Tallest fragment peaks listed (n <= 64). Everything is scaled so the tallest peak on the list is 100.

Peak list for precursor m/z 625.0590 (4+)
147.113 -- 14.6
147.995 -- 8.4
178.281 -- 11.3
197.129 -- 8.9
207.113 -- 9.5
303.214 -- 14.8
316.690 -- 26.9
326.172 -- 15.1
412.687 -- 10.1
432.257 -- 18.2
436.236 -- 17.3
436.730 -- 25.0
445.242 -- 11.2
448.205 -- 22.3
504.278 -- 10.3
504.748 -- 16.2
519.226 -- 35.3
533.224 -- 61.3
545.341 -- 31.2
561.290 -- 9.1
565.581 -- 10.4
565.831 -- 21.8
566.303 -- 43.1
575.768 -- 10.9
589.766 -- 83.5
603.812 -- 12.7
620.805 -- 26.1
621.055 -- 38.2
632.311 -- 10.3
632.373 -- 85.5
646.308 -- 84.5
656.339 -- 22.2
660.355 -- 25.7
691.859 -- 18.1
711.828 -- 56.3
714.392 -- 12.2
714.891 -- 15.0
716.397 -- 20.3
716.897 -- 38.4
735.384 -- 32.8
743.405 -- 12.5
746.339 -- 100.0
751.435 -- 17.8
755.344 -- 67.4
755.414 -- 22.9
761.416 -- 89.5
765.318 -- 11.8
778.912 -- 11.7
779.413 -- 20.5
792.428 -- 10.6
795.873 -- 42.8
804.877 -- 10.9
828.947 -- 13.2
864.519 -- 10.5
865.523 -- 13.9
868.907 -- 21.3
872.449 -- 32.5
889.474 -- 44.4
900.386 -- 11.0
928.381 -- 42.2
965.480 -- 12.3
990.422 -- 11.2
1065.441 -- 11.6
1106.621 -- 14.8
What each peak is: 147.113 y1 | 303.214 y2 | 316.690 y5^2 | 432.257 y3 | 436.236 y7-H2O^2 | 436.730 y7-NH3^2 | 445.242 y7^2 | 533.224 b8^2 | 545.341 y4 | 589.766 b9^2 | 603.812 y10^2 | 620.805 prec-NH3^4 | 621.055 prec-NH3^4 M+1 | 632.373 y5 | 646.308 b10^2 | 660.355 y11^2 | 711.828 b11^2 | 716.897 y12^2 | 743.405 y6-H2O | 746.339 b12-H2O^2 | 755.344 b12^2 | 761.416 y6 | 765.318 b6 | 795.873 b13-H2O^2 | 804.877 b13^2 | 868.907 b14^2 | 872.449 y7-NH3 | 889.474 y7 | 900.386 a7 | 928.381 b7 | 1065.441 b8
Possible peptides:
1. YERDSNYHLLMSVQESLERK 99%
Mods: none
Explained intensity: 69%
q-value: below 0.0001
Neutral mass: 2496.207 Da
Order taken from the database: Y1-N6

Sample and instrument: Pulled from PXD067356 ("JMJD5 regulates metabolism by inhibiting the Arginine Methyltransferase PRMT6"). Organisms in this study: Homo sapiens and Mus musculus. Experimental condition: genotype: JMJD5 wild type. Proteolysis was carried out with trypsin. The instrument in this experiment was Orbitrap Fusion Lumos; ions were fragmented by HCD.